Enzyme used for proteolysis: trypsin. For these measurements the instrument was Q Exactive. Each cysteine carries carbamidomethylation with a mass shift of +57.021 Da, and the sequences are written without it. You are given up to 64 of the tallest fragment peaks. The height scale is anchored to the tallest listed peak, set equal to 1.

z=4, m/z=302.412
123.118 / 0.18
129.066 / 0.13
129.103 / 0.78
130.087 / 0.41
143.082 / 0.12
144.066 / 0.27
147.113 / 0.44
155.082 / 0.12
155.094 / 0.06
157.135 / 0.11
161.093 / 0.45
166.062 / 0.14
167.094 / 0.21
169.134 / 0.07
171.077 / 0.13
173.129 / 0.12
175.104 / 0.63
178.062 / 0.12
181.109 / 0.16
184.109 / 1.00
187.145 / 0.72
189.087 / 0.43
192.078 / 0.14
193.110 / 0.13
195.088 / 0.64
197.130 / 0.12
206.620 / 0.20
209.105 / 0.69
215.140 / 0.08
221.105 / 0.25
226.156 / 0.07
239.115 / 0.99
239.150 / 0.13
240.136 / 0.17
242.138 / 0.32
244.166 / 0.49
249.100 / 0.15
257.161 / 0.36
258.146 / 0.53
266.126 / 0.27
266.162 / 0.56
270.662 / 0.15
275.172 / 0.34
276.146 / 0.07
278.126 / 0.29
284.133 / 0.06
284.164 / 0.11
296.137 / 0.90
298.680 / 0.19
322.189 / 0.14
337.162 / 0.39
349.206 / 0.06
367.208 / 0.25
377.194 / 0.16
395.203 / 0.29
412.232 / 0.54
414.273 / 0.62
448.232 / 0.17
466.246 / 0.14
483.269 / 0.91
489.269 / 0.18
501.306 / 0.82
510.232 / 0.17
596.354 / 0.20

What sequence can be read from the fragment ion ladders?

For the precursor at m/z 302.412 in charge state 4+, the neutral mass is 1205.619 Da.

y series, reading in from the C-terminus, initial value water plus a proton (19.018):
y1 147.113: +128.095 = K
y2 275.172: +128.059 = Q
y3 412.232: +137.060 = H
y4 483.269: +71.037 = A
y5 596.354: +113.085 = L/I
Taking the last y ion from MH+ leaves 610.27 = unidentified residues

From the N-terminus, the b series, with one proton (1.007) as its origin:
b2 239.115: +238.108 = perhaps H + T (order unknown)
b3 296.137: +57.022 = G
b4 395.203: +99.066 = V
b5 510.232: +115.029 = D

Given the precursor mass, the b ion at 510.232 and the y ion at 596.354 break bonds that are 101.05 apart: T

What the steps support is [238.108 Da]GVDTLAHQK; they leave the rest open. Mass does not tell L from I, so L stands for either.

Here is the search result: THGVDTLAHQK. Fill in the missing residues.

TH accounts for the 238.108 gap (calc. 238.107).
Peptide mass: 1205.615 Da (calculated).

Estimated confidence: 99%
Fragment matches:
  129.103 y1-H2O
  130.087 y1-NH3
  147.113 y1
  206.620 y3^2+
  221.105 b2-H2O
  239.115 b2
  242.138 y4^2+
  257.161 y2-H2O
  258.146 y2-NH3
  275.172 y2
  278.126 b3-H2O
  296.137 b3
  298.680 y5^2+
  322.189 internal LAH
  337.162 internal AHQ
  349.206 y6^2+
  367.208 a4
  377.194 b4-H2O
  395.203 b4
  412.232 y3
  466.246 y4-NH3
  483.269 y4
  510.232 b5
  596.354 y5